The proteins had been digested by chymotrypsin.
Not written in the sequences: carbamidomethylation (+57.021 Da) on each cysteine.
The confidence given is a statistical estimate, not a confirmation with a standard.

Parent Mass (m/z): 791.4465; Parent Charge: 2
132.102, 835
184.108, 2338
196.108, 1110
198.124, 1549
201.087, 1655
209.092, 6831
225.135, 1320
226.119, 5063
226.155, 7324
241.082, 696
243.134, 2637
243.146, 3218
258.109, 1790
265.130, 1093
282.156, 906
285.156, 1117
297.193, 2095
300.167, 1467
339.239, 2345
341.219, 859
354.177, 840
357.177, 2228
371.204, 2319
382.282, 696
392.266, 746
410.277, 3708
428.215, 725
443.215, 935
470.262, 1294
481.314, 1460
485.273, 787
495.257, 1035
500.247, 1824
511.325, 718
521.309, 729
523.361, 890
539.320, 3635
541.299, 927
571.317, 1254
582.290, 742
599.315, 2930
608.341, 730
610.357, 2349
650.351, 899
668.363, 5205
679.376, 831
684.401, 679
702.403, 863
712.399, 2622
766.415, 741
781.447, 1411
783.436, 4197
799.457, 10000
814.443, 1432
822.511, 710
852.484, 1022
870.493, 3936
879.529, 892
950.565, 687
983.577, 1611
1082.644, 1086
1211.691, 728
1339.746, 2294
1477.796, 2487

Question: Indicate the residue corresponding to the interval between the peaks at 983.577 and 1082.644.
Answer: The difference is 99.067, which corresponds to valine (V), residue mass 99.068.

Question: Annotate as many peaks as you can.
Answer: 132.102 y1, 702.403 y6, 799.457 y7, 870.493 y8, 983.577 y9, 1082.644 y10, 1211.691 y11, 1339.746 y13, 243.146 b2, 300.167 b3, 371.204 b4, 500.247 b5, 599.315 b6, 712.399 b7, 783.436 b8, 243.134 y2-H2O, 443.215 y4-H2O, 781.447 y7-H2O, 852.484 y8-H2O, 225.135 b2-H2O, 226.119 b2-NH3, 282.156 b3-H2O, 354.177 b4-NH3, 582.290 b6-NH3, 766.415 b8-NH3, 571.317 a6, 684.401 a7, 201.087 internal-AE, 226.155 internal-PK, 258.109 internal-GAE, 297.193 internal-APK, 339.239 internal-PKL, 357.177 internal-GAEV, 410.277 internal-IAPK, 539.320 internal-PKLAE, 668.363 internal-PKLAEE

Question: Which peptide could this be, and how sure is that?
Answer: {"NKGAEVIAPKLAEEL": "99%"}

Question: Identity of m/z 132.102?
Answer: The peak at m/z 132.102 is the ion y1, which here means the last residue (L), charge 1+.

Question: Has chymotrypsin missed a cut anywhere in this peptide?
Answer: 1 (after L11).

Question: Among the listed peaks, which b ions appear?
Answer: b2, b3, b4, b5, b6, b7 and b8.

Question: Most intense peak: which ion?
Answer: Ion y7 is the peak at m/z 799.457: the last 7 residues (PKLAEEL), charge 1+.